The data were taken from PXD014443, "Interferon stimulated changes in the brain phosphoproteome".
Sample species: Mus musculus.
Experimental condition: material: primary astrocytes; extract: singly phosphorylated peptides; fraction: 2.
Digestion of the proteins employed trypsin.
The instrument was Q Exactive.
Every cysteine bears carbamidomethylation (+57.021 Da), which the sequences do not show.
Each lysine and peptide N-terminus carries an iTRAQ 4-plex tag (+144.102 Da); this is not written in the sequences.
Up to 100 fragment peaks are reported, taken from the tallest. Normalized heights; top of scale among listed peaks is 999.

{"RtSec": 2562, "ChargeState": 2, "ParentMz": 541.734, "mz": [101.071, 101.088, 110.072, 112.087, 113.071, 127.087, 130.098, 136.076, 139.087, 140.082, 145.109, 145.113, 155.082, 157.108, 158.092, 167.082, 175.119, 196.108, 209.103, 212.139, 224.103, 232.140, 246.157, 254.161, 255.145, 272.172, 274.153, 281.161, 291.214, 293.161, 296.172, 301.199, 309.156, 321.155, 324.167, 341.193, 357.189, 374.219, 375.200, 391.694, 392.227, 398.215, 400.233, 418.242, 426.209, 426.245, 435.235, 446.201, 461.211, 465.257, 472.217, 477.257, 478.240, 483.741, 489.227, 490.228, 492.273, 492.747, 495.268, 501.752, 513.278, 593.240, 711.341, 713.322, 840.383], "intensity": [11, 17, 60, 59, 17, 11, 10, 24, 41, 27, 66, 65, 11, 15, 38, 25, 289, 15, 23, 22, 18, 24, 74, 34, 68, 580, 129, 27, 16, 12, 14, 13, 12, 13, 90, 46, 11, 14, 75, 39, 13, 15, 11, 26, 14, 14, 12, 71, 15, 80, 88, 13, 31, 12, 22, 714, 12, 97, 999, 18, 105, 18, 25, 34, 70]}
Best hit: ETDPGS[+79.9663]PR [confident]
Modifications: phosphorylation on S6; Molecular formula: C38[13C]3H68N12[15N]O19P; Theoretical neutral mass: 1081.4563 Da; Share of listed intensity explained: 75%; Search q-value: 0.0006; Protein match: Vigilin (Hdlbp, Q8VDJ3); Protein positions: 939-946; Measured neutral mass: 1081.453 Da
Peak assignments: y1 +R (175.119), y2 +P (272.172), y5 +PGS[+79.9663] (593.240), b1 +E (274.153), b2 +T (375.200), b3 +D (490.228), y1-H2O (157.108), y1-NH3 (158.092), y2-H2O (254.161), y2-NH3 (255.145), y3-H3PO4 (341.193), y4-H3PO4 (398.215), y5-H3PO4 (495.268), y7-H3PO4 (711.341), b2-H2O (357.189), b3-H2O (472.217), b6-H3PO4 (713.322), a1 (246.157), precursor-H3PO4 2+ (492.747), int PG-CO (127.087), int PG (155.082), imm. R-NH3 (112.087), cleaved tag (145.109)